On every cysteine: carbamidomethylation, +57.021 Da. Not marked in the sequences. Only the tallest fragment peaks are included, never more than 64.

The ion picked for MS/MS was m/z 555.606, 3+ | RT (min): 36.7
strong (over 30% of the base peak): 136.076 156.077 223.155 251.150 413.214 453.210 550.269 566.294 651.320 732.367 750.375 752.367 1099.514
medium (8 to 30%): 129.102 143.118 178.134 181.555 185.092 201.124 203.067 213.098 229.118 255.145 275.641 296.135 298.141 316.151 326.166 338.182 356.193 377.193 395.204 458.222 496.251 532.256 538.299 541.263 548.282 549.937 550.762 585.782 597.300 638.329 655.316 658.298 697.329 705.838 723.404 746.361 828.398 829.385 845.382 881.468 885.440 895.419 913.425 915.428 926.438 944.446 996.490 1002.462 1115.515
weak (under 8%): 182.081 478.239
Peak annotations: 156.08 = y1+; 255.15 = y2+; 356.19 = y3+; 413.21 = y4+; 550.27 = y5+; 275.64 = y5++; 651.32 = y6+; 326.17 = y6++; 752.37 = y7+; 915.43 = y8+; 458.22 = y8++; 1002.46 = y9+; 1099.51 = y10+; 251.15 = b2+; 338.18 = b3+; 453.21 = b4+; 566.29 = b5+; 750.38 = b7+; 655.32 = b12++; 705.84 = b13++; 395.20 = y4-H2O+; 532.26 = y5-H2O+; 541.26 = y10-H2O++; 548.28 = b5-H2O+; 732.37 = b7-H2O+; 895.42 = b8-H2O+; 996.49 = b9-H2O+; 746.36 = b14-H2O++; 223.16 = a2+; 538.30 = a5+; 549.94 = precursor-NH3+++; 185.09 = int PS; 201.12 = int LS; 203.07 = int SD; 229.12 = int DL; 296.14 = int THG; 298.14 = int LSD-H2O; 316.15 = int LSD; 136.08 = imm(Y)
Candidate sequences: {"HLSDLPSYTTHGTVH": "high"}
PTMs: none; Share of listed intensity explained: 79%; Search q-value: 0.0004; Protein match: 2-oxoglutarate dehydrogenase complex component E1 (OGDH, Q02218); Taxon: Homo sapiens; Observed mass: 1663.796 Da; Peptide ends: one end was not made by the enzyme; Residues the ladder does not order: H1-L2

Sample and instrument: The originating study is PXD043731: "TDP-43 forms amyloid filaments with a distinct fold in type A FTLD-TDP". The material is from Homo sapiens. Cleaved with chymotrypsin. Mass spectrometer: Orbitrap Eclipse. Fragmentation method: HCD.